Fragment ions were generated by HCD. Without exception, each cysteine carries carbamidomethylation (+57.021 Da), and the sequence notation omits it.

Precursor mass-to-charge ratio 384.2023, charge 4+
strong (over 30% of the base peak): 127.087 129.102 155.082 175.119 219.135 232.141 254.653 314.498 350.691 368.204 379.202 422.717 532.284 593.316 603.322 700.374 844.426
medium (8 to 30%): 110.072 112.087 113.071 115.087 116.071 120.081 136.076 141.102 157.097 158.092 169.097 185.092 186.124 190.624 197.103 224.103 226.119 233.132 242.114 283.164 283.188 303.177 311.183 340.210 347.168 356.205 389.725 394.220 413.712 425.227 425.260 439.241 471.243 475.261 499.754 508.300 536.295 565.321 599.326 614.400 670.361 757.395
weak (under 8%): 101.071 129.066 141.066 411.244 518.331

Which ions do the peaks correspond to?
y1 +R at 175.119; y2 +G at 232.141; y3 +D at 347.168; y4 +K at 475.261; y5 +G at 532.284; y6 +A at 603.322; y7 +P at 700.374; y7^2 at 350.691; y8 +G at 757.395; y8^2 at 379.202; y9 +S at 844.426; y9^2 at 422.717; y10^2 +P at 471.243; y10^3 at 314.498; y11^2 +G at 499.754; b2 +GP at 155.082; b3 +R at 311.183; b4 +G at 368.204; b5^2 +P at 233.132; b6 +A at 536.295; b7 +G at 593.316; y1-17 at 158.092; y9-18^2 at 413.712; a2 at 127.087; a3 at 283.188; a4 at 340.210; a6 at 508.300; a7 at 565.321; internal AG-28 at 101.071; internal AG at 129.066; internal PA-28 at 141.102; internal PS-28 at 157.097; internal PA at 169.097; internal PS at 185.092; internal GK at 186.124; internal GPS-18 at 224.103; internal GPA at 226.119; internal GPS at 242.114; imm R-17 at 112.087

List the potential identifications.
GPRGPAGPSGPAGKDGR
Confidence in the match: 99%

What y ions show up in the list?
y1, y2, y3, y4, y5, y6, y7, y8, y9, y10 and y11.

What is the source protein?
Collagen alpha-2(I) chain (COL1A2, P08123), residues 1051 to 1067.

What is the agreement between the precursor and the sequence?
The calculated m/z is 384.2025, so the error is -0.5 ppm.

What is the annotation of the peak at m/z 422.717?
The ion observed at m/z 422.717 is y9^2. It represents the last 9 residues (SGPAGKDGR), charge 2+.